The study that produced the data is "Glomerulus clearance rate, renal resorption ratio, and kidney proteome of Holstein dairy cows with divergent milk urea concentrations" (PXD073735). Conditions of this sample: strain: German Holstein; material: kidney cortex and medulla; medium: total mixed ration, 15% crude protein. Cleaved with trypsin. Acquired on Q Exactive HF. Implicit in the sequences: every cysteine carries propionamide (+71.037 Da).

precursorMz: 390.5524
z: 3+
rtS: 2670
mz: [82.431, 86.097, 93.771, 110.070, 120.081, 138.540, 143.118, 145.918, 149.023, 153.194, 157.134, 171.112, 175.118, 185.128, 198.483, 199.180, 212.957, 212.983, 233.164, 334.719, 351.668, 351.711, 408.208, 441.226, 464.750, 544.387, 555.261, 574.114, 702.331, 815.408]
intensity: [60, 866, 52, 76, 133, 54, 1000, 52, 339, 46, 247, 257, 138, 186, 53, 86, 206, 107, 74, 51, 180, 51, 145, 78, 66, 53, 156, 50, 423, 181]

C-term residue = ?
R = arginine.

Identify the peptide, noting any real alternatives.
GIALIFNHER
Conf.: 0.99
Close rivals: none in contention

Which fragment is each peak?
y1 (175.118), y3 (441.226), y4 (555.261), y5 (702.331), y5^2+ (351.668), y6 (815.408), y6^2+ (408.208), y7^2+ (464.750), b2 (171.112), a2 (143.118), internal-IA-CO (157.134), internal-IA (185.128), L/I immonium (86.097), H immonium (110.070), F immonium (120.081)